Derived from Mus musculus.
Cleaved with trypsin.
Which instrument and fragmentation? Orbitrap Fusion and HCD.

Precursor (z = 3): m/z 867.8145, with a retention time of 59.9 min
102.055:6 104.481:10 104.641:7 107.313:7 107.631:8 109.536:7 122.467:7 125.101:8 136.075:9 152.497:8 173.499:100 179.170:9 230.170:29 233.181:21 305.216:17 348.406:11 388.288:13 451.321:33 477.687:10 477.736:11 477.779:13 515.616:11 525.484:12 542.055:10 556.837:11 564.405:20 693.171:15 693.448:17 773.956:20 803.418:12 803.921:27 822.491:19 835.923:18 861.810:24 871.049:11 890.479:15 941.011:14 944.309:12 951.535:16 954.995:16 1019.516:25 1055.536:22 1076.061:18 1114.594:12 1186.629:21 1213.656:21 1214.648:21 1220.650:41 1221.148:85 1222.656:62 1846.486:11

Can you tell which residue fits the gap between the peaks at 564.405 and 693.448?
Observed difference: 129.043. Matching residue: glutamate (E). Residue mass: 129.043.

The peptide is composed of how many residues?
It has 13 residues.

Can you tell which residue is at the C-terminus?
K, that is, lysine.

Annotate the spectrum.
imm. E at 102.055; imm. Y at 136.075; intact tag at 305.216; y(1)+ at 451.321; y(2)+ at 564.405; y(3)+ at 693.448; y(7)++ at 773.956; y(4)+ at 822.491; prec-H2O+++ at 861.810; b(9)++ at 890.479; y(5)+ at 951.535; b(10)++ at 954.995; b(11)++ at 1019.516; b(6)+ at 1055.536; b(12)++ at 1076.061; y(6)+ at 1114.594

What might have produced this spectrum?
  YSQK(tmtpro)EDK(tmtpro)YEEEIK(tmtpro), probability 99%

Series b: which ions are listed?
b6, b9, b10, b11 and b12.